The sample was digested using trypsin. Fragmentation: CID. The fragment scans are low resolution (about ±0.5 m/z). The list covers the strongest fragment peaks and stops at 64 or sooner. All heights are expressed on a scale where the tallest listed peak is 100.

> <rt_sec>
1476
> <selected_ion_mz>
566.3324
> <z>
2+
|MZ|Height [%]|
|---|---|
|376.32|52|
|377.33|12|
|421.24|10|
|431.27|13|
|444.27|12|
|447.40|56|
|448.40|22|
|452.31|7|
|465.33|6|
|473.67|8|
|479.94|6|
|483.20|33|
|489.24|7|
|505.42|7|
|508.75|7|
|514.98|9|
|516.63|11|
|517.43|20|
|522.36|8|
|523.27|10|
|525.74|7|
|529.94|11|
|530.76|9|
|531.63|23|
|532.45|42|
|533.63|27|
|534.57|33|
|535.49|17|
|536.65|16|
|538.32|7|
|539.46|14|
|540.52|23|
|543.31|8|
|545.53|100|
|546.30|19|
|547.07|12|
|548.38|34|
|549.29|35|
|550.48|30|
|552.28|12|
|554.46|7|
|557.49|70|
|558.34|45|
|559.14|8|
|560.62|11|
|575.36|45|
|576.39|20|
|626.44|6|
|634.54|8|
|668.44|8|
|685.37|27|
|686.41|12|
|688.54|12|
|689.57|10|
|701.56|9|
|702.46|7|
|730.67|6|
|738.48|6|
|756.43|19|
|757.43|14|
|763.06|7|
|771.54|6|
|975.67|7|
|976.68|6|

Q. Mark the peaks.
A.
- y1 +K(+229.16), 376.32
- y2 +A, 447.40
- y3 +Q, 575.36
- y4 +L, 688.54
- b4, 444.27
- b6 +LQ, 685.37
- b7 +A, 756.43
- b6-NH3, 668.44
- b7-H2O, 738.48
- prec-H2O^2, 557.49
- y1 13C, 377.33
- y2 13C, 448.40
- y3 13C, 576.39
- b6 13C, 686.41

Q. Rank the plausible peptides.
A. VSEQLQAK(+229.16)
Conf.: very strong, 99%